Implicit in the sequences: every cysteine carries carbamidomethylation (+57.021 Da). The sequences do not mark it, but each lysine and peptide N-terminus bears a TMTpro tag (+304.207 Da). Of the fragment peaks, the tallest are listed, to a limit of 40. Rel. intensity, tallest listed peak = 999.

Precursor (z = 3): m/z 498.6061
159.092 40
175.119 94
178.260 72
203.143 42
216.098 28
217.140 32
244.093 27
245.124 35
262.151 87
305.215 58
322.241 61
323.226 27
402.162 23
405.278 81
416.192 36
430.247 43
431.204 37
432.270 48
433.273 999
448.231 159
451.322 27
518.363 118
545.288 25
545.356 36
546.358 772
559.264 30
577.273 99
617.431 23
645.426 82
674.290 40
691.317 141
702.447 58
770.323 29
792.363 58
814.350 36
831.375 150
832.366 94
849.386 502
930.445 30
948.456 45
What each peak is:
175.119  y1 +R
262.151  y2 +S
448.231  y3 +W
577.273  y4 +E
691.317  y5 +N
792.363  y6 +T
849.386  y7 +G
948.456  y8 +V
433.273  b1 +Q
546.358  b2 +L
645.426  b3 +V
702.447  b4 +G
245.124  y2-NH3
431.204  y3-NH3
559.264  y4-H2O
674.290  y5-NH3
831.375  y7-H2O
832.366  y7-NH3
416.192  y7-H2O(2+)
930.445  y8-H2O
405.278  a1
518.363  a2
617.431  a3
216.098  internal TN
244.093  internal NE
402.162  internal GTNE
159.092  imm. W
305.215  cleaved tag
Interpretation: QLVGTNEWSR
How sure: 99%
Alternatives: nothing close
Calculated mass: 1492.7959 Da
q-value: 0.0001
Protein match: Titin (Ttn, A2ASS6)
Protein positions: 16830-16839
Order not fixed by the main ion series: none

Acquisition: Organism of origin: Mus musculus. Sample details: material: heart. Proteolysis was carried out with trypsin. These are HCD spectra acquired on Orbitrap Fusion Lumos.